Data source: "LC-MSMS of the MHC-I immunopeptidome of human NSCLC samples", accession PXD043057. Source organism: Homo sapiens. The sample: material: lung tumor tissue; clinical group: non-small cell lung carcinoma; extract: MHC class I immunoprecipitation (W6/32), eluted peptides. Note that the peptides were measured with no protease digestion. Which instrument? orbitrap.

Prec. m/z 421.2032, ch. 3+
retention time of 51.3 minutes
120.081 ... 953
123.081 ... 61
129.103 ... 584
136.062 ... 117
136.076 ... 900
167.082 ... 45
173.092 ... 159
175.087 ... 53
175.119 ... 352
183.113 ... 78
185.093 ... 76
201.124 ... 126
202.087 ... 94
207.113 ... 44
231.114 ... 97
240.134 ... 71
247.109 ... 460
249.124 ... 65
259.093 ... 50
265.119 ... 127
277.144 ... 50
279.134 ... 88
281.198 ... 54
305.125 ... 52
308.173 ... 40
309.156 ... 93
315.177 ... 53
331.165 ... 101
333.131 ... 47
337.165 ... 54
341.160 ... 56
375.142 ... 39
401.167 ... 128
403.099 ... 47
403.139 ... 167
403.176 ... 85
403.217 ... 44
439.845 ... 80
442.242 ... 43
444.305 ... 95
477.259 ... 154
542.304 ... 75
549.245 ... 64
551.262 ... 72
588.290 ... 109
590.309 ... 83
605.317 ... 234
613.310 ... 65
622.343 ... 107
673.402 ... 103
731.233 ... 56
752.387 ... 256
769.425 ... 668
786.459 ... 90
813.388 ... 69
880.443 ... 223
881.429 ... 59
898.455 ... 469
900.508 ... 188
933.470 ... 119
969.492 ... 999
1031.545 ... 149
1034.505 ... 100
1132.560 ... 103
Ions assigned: 969.492 (y7), 120.081 (F immonium), 136.076 (Y immonium), 898.455 (y6), 175.119 (y1), 752.387 (y5-NH3), 605.317 (y4-NH3), 880.443 (y6-H2O), 477.259 (y3-NH3), 265.119 (a2), 622.343 (y4), 1132.560 (y8), 881.429 (y6-NH3)
Possible peptides:
* EYAEFQYRR [confident]
Calculated mass: 1260.5887 Da | Bonds covered: 5 of 8 | Taxon: Homo sapiens | Observed mass: 1260.588 Da | Residues the ladder does not order: E4-F5, Q6-R8